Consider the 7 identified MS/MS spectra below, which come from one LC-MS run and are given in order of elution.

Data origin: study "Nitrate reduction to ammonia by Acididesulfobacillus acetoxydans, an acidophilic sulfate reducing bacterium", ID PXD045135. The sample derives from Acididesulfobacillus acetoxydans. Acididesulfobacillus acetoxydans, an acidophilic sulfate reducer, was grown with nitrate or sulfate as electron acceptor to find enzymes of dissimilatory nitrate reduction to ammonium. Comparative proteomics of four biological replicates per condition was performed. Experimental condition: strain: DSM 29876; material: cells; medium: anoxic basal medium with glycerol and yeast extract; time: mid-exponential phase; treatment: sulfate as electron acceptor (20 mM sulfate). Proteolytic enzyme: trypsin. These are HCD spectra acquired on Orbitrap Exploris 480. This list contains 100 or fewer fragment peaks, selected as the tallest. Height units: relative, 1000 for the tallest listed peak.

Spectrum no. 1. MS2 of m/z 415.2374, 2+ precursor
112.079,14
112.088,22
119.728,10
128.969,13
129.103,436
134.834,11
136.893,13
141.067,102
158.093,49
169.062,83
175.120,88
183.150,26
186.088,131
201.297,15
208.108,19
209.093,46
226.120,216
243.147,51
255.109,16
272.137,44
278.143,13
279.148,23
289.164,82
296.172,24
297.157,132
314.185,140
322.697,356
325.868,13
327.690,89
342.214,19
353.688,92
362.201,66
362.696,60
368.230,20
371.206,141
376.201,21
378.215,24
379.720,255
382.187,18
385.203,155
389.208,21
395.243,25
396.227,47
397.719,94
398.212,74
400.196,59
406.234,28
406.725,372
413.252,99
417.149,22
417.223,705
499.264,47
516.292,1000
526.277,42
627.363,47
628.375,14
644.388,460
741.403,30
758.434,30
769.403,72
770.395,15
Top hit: ANKVQNR
Estimated confidence: 99%
Precursor error: +4.4 ppm
Share of listed intensity explained: 71%
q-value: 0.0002
Fragment matches: y1 at 175.120 | y2 at 289.164 | y3 at 417.223 | y4 at 516.292 | y5 at 644.388 | y5^2+ at 322.697 | y6 at 758.434 | y6^2+ at 379.720 | b2 at 186.088 | b3 at 314.185 | b4 at 413.252 | y2-NH3 at 272.137 | y3-NH3 at 400.196 | y4-NH3 at 499.264 | y5-NH3 at 627.363 | y6-NH3 at 741.403 | y6-NH3^2+ at 371.206 | b2-NH3 at 169.062 | b3-H2O at 296.172 | b3-NH3 at 297.157 | b4-H2O at 395.243 | b4-NH3 at 396.227 | a2 at 158.093 | prec-H2O^2+ at 406.234 | prec-NH3^2+ at 406.725 | int(NK) at 243.147 | int(NKV) at 342.214 | immonium R-NH3 at 112.088

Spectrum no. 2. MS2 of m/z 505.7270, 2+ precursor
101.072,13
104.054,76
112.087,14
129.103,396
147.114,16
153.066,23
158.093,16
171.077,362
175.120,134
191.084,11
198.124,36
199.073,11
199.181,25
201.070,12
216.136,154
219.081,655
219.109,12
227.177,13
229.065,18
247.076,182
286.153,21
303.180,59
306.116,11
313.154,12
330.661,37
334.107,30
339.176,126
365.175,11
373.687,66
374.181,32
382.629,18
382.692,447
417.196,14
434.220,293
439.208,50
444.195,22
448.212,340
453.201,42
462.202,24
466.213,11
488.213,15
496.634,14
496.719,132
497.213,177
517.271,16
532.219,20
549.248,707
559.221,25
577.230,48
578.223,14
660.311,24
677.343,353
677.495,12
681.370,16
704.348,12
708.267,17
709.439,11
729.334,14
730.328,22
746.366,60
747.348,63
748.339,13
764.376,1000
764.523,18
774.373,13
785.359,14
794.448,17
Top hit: DMSKDMQR
Estimated confidence: 99%
Precursor error: +7.3 ppm
Share of listed intensity explained: 82%
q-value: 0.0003
Fragment matches: y1 at 175.120 | y2 at 303.180 | y3 at 434.220 | y4 at 549.248 | y5 at 677.343 | y5^2+ at 339.176 | y6 at 764.376 | y6^2+ at 382.692 | y7^2+ at 448.212 | b2 at 247.076 | b3 at 334.107 | b4 at 462.202 | b5 at 577.230 | b6 at 708.267 | y1-NH3 at 158.093 | y2-NH3 at 286.153 | y3-NH3 at 417.196 | y4-NH3 at 532.219 | y5-NH3 at 660.311 | y5-NH3^2+ at 330.661 | y6-H2O at 746.366 | y6-NH3 at 747.348 | y6-H2O^2+ at 373.687 | y6-NH3^2+ at 374.181 | y7-H2O^2+ at 439.208 | b2-H2O at 229.065 | b4-H2O at 444.195 | b5-H2O at 559.221 | a2 at 219.081 | a3 at 306.116 | prec-H2O^2+ at 496.719 | prec-NH3^2+ at 497.213 | int(SK-H2O) at 198.124 | int(SK) at 216.136 | immonium Q at 101.072 | immonium M at 104.054 | immonium R-NH3 at 112.087

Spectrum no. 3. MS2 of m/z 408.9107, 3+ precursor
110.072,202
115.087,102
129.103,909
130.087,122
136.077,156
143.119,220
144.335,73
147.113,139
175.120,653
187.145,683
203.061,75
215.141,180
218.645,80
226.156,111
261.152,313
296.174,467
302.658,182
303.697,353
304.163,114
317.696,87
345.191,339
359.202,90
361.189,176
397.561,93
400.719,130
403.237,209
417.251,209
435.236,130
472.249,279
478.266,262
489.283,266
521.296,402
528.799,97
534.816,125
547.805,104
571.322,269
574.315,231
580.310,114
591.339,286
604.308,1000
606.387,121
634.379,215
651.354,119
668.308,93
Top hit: LRGHGIPYRR
Estimated confidence: 90%
Precursor error: +8.4 ppm
Share of listed intensity explained: 35%
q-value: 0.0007
Fragment matches: y1 at 175.120 | y4 at 591.339 | y4^2+ at 296.174 | y8^2+ at 478.266 | b5 at 521.296 | b5^2+ at 261.152 | b6 at 634.379 | b6^2+ at 317.696 | y4-NH3 at 574.315 | y9-NH3^2+ at 547.805 | a6 at 606.387 | prec-NH3^3+ at 403.237 | immonium H at 110.072 | immonium Y at 136.077

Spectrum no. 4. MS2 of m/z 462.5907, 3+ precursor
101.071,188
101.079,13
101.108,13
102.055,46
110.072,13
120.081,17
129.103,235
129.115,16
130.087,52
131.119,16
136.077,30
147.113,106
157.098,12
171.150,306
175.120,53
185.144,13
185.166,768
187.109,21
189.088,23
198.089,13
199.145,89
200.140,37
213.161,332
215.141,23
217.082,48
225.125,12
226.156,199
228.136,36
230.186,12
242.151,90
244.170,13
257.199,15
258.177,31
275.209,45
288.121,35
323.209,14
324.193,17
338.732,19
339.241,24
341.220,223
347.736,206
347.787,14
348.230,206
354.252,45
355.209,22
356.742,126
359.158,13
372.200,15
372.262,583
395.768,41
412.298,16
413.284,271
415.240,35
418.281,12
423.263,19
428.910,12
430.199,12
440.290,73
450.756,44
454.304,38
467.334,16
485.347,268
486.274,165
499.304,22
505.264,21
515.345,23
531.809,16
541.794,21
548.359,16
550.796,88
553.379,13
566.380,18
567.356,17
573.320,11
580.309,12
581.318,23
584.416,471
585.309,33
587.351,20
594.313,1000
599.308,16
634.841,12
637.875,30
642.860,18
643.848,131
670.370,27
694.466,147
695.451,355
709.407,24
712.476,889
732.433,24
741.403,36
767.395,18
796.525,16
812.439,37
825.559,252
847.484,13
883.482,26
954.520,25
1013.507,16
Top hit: VVSEAAAAGDRIAR
Estimated confidence: 99%
Precursor error: +5.8 ppm
Share of listed intensity explained: 24%
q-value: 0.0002
Fragment matches: y1 at 175.120 | y4 at 515.345 | y4^2+ at 258.177 | y8^2+ at 415.240 | y9^2+ at 450.756 | y10^2+ at 486.274 | y11^2+ at 550.796 | y12^2+ at 594.313 | y13^2+ at 643.848 | b2 at 199.145 | y6-NH3 at 670.370 | y7-NH3 at 741.403 | y8-NH3 at 812.439 | y9-NH3 at 883.482 | y10-NH3 at 954.520 | y11-H2O^2+ at 541.794 | y12-H2O^2+ at 585.309 | y13-H2O^2+ at 634.841 | b11-H2O^2+ at 505.264 | a2 at 171.150 | int(SEA) at 288.121 | int(SEAA) at 359.158 | immonium E at 102.055 | immonium R at 129.115
Further peaks fit a co-eluting peptide: VLQVLPKK, charge 2, m/z 462.82; its peaks: y1 at 147.113 | b2 at 213.161 | y2 at 275.209 | b3 at 341.220 | y3 at 372.262 | b4 at 440.290 | y4 at 485.347 | y5 at 584.416 | y6 at 712.476 | y7 at 825.559

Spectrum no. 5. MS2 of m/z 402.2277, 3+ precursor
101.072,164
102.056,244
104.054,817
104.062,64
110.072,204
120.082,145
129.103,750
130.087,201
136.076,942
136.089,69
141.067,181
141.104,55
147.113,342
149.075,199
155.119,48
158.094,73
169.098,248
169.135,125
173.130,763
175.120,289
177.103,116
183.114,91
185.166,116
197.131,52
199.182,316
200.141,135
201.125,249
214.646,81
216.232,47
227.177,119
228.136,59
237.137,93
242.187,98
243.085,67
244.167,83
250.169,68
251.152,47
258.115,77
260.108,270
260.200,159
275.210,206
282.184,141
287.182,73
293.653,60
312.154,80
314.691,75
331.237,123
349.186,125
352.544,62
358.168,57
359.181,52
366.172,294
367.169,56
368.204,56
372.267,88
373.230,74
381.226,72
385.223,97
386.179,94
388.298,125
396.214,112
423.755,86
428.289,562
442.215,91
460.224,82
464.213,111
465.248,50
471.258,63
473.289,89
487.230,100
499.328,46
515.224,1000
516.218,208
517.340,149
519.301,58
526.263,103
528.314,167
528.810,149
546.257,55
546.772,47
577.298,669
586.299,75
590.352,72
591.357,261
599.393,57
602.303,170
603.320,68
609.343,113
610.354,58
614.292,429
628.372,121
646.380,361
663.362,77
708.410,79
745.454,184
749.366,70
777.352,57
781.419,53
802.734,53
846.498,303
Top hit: MQVTVEEIKK
Estimated confidence: 99%
Precursor error: +6.6 ppm
Share of listed intensity explained: 31%
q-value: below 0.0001
Fragment matches: y1 at 147.113 | y2 at 275.210 | y3 at 388.298 | y4 at 517.340 | y5 at 646.380 | y6 at 745.454 | y6^2+ at 373.230 | y7 at 846.498 | y7^2+ at 423.755 | y8^2+ at 473.289 | b2 at 260.108 | b3 at 359.181 | b4 at 460.224 | y1-H2O at 129.103 | y1-NH3 at 130.087 | y4-H2O at 499.328 | y4-H2O^2+ at 250.169 | y5-H2O at 628.372 | y5-H2O^2+ at 314.691 | y9-H2O^2+ at 528.314 | y9-NH3^2+ at 528.810 | b2-NH3 at 243.085 | b4-H2O at 442.215 | immonium Q at 101.072 | immonium E at 102.056 | immonium M at 104.054

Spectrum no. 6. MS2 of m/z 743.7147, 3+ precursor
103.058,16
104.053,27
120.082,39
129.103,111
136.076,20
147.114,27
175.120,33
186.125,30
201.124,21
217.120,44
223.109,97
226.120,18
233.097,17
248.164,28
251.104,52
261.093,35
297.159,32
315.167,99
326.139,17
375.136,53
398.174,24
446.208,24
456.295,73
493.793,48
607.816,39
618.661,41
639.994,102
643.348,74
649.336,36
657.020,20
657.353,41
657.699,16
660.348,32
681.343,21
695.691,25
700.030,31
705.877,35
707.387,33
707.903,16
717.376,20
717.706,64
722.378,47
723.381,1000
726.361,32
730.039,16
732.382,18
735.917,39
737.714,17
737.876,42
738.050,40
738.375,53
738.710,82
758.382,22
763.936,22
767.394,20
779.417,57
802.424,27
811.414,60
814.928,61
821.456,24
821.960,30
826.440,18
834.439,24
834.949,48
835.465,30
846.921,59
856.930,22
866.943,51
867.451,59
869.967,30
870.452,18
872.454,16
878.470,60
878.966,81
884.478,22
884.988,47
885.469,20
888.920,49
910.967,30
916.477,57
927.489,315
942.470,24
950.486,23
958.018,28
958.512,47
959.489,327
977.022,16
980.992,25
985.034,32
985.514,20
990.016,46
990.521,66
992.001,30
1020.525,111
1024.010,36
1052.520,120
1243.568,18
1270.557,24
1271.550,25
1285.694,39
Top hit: MENVNDLKPSDIGRAGGQVTK
Estimated confidence: 90%
Precursor error: +0.2 ppm
Share of listed intensity explained: 16%
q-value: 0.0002
Fragment matches: y1 at 147.114 | y2 at 248.164 | y10^2+ at 493.793 | y13 at 1285.694 | y13^2+ at 643.348 | y15^2+ at 763.936 | y16^2+ at 821.456 | y17^2+ at 878.470 | y19^2+ at 985.034 | y19^3+ at 657.020 | b2 at 261.093 | b3 at 375.136 | b11 at 1243.568 | y1-H2O at 129.103 | y17-NH3^2+ at 869.967 | a2 at 233.097 | prec-H2O^3+ at 737.714 | prec-NH3^3+ at 738.050 | immonium M at 104.053 | y19^3+ isotope at 657.353 | y16^2+ isotope at 821.960 | y17^2+ isotope at 878.966

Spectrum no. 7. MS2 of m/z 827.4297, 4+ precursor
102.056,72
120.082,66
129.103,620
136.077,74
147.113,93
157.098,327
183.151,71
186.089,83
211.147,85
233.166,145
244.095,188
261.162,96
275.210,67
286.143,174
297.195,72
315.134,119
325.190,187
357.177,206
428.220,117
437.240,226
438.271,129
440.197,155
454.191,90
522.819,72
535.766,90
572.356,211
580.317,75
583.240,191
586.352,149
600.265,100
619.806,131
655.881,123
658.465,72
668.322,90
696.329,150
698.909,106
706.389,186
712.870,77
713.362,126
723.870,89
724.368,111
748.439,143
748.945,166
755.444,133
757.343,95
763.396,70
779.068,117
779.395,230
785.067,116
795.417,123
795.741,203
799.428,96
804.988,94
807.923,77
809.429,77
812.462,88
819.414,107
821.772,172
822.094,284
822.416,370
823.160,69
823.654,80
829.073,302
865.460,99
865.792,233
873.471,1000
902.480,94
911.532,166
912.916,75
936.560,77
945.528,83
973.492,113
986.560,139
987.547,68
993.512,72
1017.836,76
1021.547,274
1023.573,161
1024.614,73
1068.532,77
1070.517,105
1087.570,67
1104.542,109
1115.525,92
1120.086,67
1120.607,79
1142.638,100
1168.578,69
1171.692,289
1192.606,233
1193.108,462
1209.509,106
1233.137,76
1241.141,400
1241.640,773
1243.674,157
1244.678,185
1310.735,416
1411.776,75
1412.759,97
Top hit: GVEANEILPPNMPGYKANPAGYSYDLAKAKK
Estimated confidence: 99%
Precursor error: +4.3 ppm
Share of listed intensity explained: 39%
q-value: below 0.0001
Fragment matches: y1 at 147.113 | y2 at 275.210 | y6 at 658.465 | y8 at 936.560 | y11 at 1243.674 | y13 at 1411.776 | y13^2+ at 706.389 | y19^2+ at 1021.547 | y22^2+ at 1192.606 | y22^3+ at 795.417 | y23^2+ at 1241.141 | y24^3+ at 865.460 | b2 at 157.098 | b3 at 286.143 | b4 at 357.177 | b6 at 600.265 | b7 at 713.362 | b5-NH3 at 454.191 | b6-NH3 at 583.240 | b7-NH3 at 696.329 | a2 at 129.103 | int(EAN) at 315.134 | int(ANEI) at 428.220 | int(PPNM) at 440.197 | immonium E at 102.056 | immonium Y at 136.077 | y24^3+ isotope at 865.792 | y22^2+ isotope at 1193.108 | y23^2+ isotope at 1241.640 | y11 isotope at 1244.678
Further peaks fit a co-eluting peptide: IFGVKDKANVVPAGVIPPTSSSGIK, charge 3, m/z 827.81; its peaks: b2 at 261.162 | y9 at 873.471 | y10 at 986.560 | b11 at 1171.692 | y14 at 1310.735